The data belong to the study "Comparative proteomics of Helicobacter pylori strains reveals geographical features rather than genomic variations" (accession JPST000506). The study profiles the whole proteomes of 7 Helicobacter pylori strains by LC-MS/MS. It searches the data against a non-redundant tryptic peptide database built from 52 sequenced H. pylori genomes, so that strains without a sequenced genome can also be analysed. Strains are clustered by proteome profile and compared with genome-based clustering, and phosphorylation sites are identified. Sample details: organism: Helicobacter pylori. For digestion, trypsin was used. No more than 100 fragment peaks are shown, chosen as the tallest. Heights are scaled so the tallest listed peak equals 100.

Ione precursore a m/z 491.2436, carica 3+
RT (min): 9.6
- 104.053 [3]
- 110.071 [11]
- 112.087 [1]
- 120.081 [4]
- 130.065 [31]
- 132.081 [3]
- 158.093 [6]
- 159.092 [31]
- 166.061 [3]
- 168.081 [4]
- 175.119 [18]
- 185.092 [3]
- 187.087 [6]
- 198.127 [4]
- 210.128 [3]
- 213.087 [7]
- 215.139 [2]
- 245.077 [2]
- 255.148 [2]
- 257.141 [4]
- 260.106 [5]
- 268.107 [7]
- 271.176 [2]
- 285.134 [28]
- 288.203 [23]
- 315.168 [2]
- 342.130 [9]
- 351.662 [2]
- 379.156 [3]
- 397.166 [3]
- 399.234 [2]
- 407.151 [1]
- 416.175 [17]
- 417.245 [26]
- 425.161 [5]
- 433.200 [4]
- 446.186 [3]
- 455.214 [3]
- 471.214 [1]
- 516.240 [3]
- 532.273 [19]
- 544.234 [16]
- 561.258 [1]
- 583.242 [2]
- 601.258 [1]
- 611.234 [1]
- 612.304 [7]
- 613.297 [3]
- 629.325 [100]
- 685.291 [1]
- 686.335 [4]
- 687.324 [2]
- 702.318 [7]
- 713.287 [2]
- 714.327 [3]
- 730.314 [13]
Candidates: {"FHMQWLPDELR": "confident"}
Molecular formula: C68H98N18O17S | Share of listed intensity explained: 80% | Bond coverage: 9 of 10 | Observed mass: 1470.709 Da | Order taken from the database: F1-H2
Ions assigned:
- imm. M, 104.053
- imm. H, 110.071
- imm. R-NH3, 112.087
- imm. F, 120.081
- y1-NH3, 158.093
- imm. W, 159.092
- y1, 175.119
- int. PD-CO, 185.092
- int. PD, 213.087
- int. DE, 245.077
- a2, 257.141
- int. MQ, 260.106
- y2-NH3, 271.176
- b2, 285.134
- y2, 288.203
- y5^2+, 315.168
- int. PDE, 342.130
- int. HMQ, 397.166
- y3-H2O, 399.234
- b3, 416.175
- y3, 417.245
- int. MQW, 446.186
- int. LPDE, 455.214
- a4, 516.240
- y4, 532.273
- b4, 544.234
- int. HMQW, 583.242
- y5-NH3, 612.304
- y5, 629.325
- a5, 702.318
- b5-NH3, 713.287
- b5, 730.314